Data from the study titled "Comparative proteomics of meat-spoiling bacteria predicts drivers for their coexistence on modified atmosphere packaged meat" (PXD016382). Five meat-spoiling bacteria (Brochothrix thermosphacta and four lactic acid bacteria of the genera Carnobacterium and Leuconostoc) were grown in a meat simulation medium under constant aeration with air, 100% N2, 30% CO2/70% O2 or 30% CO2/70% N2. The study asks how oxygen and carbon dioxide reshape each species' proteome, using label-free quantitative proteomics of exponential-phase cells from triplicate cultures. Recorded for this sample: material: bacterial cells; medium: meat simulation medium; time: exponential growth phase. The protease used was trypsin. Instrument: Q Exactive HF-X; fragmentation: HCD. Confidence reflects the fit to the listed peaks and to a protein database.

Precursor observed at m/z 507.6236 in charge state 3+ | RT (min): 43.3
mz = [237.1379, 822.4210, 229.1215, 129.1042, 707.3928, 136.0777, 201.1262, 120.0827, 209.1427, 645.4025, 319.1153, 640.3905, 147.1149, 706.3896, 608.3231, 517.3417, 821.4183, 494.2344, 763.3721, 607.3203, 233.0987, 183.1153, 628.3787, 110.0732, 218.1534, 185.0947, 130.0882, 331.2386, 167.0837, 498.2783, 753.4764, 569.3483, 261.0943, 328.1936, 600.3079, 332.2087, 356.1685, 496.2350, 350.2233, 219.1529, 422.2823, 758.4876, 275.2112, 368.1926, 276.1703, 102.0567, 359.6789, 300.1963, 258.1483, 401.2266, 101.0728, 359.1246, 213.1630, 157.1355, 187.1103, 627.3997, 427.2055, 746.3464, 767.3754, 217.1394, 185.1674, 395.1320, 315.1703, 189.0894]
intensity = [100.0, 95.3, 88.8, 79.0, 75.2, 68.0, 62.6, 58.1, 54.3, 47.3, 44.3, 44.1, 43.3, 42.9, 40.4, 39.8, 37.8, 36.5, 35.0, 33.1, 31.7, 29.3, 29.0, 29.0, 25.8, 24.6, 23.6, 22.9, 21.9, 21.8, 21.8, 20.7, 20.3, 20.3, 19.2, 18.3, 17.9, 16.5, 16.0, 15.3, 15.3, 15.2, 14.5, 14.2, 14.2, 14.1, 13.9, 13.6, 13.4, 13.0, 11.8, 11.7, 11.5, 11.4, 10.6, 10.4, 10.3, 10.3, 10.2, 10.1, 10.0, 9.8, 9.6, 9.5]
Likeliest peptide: LKDNEYIQSVLAK
Probability correct: 99%
Modified residues: none; Mass error: +16.0 ppm; From protein: Foldase protein PrsA (prsA, A0AAW8RA13); Species: Carnobacterium divergens; Measured neutral mass: 1519.849 Da; Order taken from the database: L1-E5, S9-V10
Matched peaks:
101.0728: Q immonium
102.0567: E immonium
129.1042: y1-H2O
130.0882: y1-NH3
136.0777: Y immonium
147.1149: y1
201.1262: y2-NH3
218.1534: y2
300.1963: internal-SVL
315.1703: internal-QSV
331.2386: y3
359.1246: internal-DNE
517.3417: y5
600.3079: b5
628.3787: y6-NH3
645.4025: y6
746.3464: b6-NH3
758.4876: y7
763.3721: b6
Likely also present: EMIAFFKK (2+), giving b2 261.0943, y2 275.2112, y3 422.2823, y4 569.3483, y5 640.3905, y6 753.4764